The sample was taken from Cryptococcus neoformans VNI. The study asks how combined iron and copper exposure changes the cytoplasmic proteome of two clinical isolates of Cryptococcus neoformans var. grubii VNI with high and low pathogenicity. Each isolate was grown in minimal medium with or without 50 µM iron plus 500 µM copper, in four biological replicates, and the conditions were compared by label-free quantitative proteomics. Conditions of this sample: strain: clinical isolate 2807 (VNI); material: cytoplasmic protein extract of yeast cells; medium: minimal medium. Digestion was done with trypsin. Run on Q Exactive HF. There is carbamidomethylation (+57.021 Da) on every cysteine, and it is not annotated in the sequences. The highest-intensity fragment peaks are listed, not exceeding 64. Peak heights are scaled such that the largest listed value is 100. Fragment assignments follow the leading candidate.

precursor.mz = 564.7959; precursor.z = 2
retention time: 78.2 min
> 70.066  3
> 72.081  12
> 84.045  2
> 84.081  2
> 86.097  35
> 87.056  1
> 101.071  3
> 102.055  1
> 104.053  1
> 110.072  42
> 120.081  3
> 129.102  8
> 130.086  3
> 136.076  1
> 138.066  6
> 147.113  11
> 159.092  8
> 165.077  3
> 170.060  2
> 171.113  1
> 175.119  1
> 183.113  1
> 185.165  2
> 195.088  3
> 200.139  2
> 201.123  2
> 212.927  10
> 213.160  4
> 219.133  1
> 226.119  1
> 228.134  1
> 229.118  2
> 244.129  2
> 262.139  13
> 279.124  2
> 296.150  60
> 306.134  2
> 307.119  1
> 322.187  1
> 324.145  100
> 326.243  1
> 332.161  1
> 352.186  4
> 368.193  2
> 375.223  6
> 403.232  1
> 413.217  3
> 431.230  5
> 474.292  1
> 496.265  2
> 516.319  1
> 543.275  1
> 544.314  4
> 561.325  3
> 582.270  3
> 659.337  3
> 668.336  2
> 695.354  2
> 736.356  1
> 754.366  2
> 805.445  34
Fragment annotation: 147.11 (y1+); 262.14 (y2+); 375.22 (y3+); 474.29 (y4+); 561.33 (y5+); 805.45 (y7+); 496.27 (y8++); 324.15 (b2+); 754.37 (b6+); 129.10 (y1-H2O+); 130.09 (y1-NH3+); 244.13 (y2-H2O+); 306.13 (b2-H2O+); 736.36 (b6-H2O+); 296.15 (a2+); 185.17 (int(VI-CO)); 201.12 (int(ID-CO)); 213.16 (int(VI)); 229.12 (int(ID)); 332.16 (int(PFS)); 431.23 (int(PFSV)); 544.31 (int(PFSVI)); 659.34 (int(PFSVID)); 70.07 (Imm-P); 72.08 (Imm-V); 84.08 (Imm-K-NH3); 86.10 (Imm-L/I); 110.07 (Imm-H); 120.08 (Imm-F); 159.09 (Imm-W)
Likeliest peptide: HWPFSVIDK 99%
Calculated mass: 1127.5764 Da; Intensity explained: 85%; Cleavages seen: 7 of 8; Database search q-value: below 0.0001; Neutral mass: 1127.577 Da